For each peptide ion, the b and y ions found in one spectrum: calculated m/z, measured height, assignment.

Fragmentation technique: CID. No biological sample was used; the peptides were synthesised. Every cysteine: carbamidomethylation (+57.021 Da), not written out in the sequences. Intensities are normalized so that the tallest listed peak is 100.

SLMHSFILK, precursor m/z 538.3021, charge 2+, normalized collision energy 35
373.281 = 100 <y3>, 520.349 = 94 <y4>, 438.244 = 84 <y7++>
352.165 = 68 <b6++>, 744.440 = 42 <y6>, 607.381 = 32 <y5>
875.481 = 32 <y7>, 929.491 = 21 <b8>, 494.786 = 16 <y8++>
816.407 = 15 <b7>, 469.223 = 12 <b4>, 201.123 = 10 <b2>
260.197 = 8 <y2>, 556.255 = 7 <b5>, 465.249 = 5 <b8++>
703.323 = 5 <b6>, 235.115 = 4 <b4++>, 260.678 = 4 <y4++>
332.164 = 2 <b3>, 408.707 = 2 <b7++>

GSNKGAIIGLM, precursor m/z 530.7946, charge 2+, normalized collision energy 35
456.269 = 100 <b10++>, 628.341 = 100 <b7>, 433.248 = 95 <y4>
741.425 = 89 <b8>, 798.447 = 46 <b9>, 911.531 = 44 <b10>
399.727 = 39 <b9++>, 320.164 = 35 <y3>, 515.257 = 35 <b6>
546.332 = 33 <y5>, 502.284 = 18 <y10++>, 263.142 = 13 <y2>
387.199 = 10 <b4>, 458.768 = 10 <y9++>, 674.391 = 9 <y7>
371.216 = 4 <b8++>, 150.058 = 3 <y1>, 259.104 = 3 <b3>
444.220 = 2 <b5>, 401.746 = 1 <y8++>, 617.369 = 1 <y6>
802.486 = 1 <y8>, 916.528 = 1 <y9>

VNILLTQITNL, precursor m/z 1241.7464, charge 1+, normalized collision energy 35
895.561 = 100 <b8>, 1110.652 = 53 <b10>, 996.609 = 32 <b9>
782.477 = 29 <b7>, 689.383 = 13 <y6>, 553.371 = 9 <b5>
654.419 = 8 <b6>, 802.467 = 7 <y7>, 915.551 = 6 <y8>
588.335 = 5 <y5>, 440.287 = 3 <b4>, 1028.635 = 2 <y9>

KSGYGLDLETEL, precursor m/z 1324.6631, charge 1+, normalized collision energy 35
1193.568 = 100 <b11>, 963.478 = 66 <b9>, 721.352 = 65 <b7>
1064.526 = 33 <b10>, 834.436 = 25 <b8>, 606.325 = 16 <b6>
1109.536 = 15 <y10>, 1196.568 = 14 <y11>, 1052.515 = 4 <y9>
832.430 = 3 <y7>, 604.319 = 2 <y5>, 889.451 = 2 <y8>
493.241 = 1 <b5>, 719.346 = 1 <y6>

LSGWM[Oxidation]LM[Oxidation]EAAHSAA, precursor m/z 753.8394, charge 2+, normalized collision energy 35
709.316 = 100 <b13++>, 673.797 = 49 <b12++>, 656.300 = 23 <y7>
653.781 = 21 <y12++>, 803.335 = 17 <y8>, 916.419 = 17 <y9>
1063.455 = 17 <y10>, 625.271 = 12 <y11++>, 527.257 = 11 <y6>
456.220 = 10 <y5>, 697.297 = 10 <y13++>, 591.260 = 9 <b5>
704.344 = 9 <b6>, 851.379 = 8 <b7>, 980.422 = 6 <b8>
630.281 = 5 <b11++>, 1051.459 = 5 <b9>, 1306.555 = 5 <y12>
444.224 = 3 <b4>, 532.231 = 3 <y10++>, 1346.587 = 3 <b12>
1249.534 = 1 <y11>

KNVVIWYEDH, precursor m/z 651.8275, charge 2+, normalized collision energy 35
749.289 = 100 <y5>, 862.373 = 78 <y6>, 1174.553 = 74 <y9>
961.441 = 50 <y7>, 554.366 = 48 <b5>, 563.210 = 44 <y4>
1147.578 = 38 <b9>, 1060.510 = 26 <y8>, 740.445 = 23 <b6>
1032.551 = 22 <b8>, 441.282 = 20 <b4>, 271.104 = 14 <y2>
903.509 = 14 <b7>, 342.214 = 11 <b3>, 400.146 = 11 <y3>
243.145 = 6 <b2>

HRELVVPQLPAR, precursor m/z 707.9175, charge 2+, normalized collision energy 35
1121.668 = 100 <y10>, 681.404 = 88 <y6>, 734.431 = 57 <b6>
992.625 = 54 <y9>, 780.473 = 40 <y7>, 1072.626 = 39 <b9>
639.388 = 30 <y11++>, 879.541 = 28 <y8>, 294.167 = 27 <b2>
635.362 = 26 <b5>, 1240.716 = 22 <b11>, 536.294 = 18 <b4>
959.542 = 16 <b8>, 423.210 = 12 <b3>, 343.209 = 11 <y3>
456.293 = 9 <y4>, 480.275 = 7 <b8++>, 585.343 = 7 <b10++>
561.338 = 6 <y10++>, 416.245 = 4 <b7++>, 584.352 = 4 <y5>
367.719 = 2 <b6++>, 390.740 = 2 <y7++>, 440.274 = 2 <y8++>
620.862 = 2 <b11++>, 831.484 = 2 <b7>, 496.816 = 1 <y9++>